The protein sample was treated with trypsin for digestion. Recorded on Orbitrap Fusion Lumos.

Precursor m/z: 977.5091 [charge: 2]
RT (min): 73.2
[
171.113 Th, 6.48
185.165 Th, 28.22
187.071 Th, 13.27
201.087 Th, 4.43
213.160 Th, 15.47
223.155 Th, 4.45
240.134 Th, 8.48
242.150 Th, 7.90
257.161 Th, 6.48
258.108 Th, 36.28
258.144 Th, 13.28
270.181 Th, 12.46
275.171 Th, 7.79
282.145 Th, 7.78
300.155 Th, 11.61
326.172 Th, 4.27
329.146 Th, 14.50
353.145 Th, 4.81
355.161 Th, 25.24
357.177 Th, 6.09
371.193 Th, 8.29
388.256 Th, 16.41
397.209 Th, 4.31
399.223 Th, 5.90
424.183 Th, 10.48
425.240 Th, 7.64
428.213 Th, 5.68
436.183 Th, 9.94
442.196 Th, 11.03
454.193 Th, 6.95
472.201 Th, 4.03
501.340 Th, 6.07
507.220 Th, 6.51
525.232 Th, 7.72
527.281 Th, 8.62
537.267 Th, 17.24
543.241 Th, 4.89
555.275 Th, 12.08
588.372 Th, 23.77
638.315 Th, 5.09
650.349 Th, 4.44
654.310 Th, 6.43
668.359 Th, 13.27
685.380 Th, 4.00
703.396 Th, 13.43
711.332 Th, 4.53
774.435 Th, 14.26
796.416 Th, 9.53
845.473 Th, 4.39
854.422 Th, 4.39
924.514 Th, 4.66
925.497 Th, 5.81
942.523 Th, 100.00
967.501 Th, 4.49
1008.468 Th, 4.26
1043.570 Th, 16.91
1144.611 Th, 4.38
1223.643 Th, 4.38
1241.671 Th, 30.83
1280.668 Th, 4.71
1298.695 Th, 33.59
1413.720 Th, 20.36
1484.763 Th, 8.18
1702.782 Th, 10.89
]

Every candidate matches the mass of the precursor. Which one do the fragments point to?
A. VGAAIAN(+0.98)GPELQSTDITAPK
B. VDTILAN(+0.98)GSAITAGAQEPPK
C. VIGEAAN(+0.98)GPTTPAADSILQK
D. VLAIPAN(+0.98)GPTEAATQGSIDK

VIGEAAN(+0.98)GPTTPAADSILQK, candidate C.

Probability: 99%
Explained peaks:
y9: 942.523
internal-GEA: 258.108
y13: 1298.695
y12: 1241.671
a2: 185.165
internal-PAAD: 355.161
y5: 588.372
y14: 1413.720
y10: 1043.570
y3: 388.256
b2: 213.160
internal-GEAA: 329.146
y7: 774.435
y6: 703.396
y2-NH3: 258.144
internal-GE: 187.071
b3: 270.181
internal-PAADSI: 555.275
internal-IGE: 300.155
internal-PAADS: 442.196
internal-PAA: 240.134
internal-IGEA: 371.193
y15: 1484.763
internal-LQ: 242.150
y2: 275.171
internal-IGE-H2O: 282.145
internal-IG: 171.113
y2-H2O: 257.161
internal-GPTT: 357.177
y4: 501.340
b4: 399.223
y9-NH3: 925.497
b7-H2O: 638.315
y9-H2O: 924.514
internal-EA: 201.087
y8: 845.473
y11: 1144.611
internal-PTTP: 397.209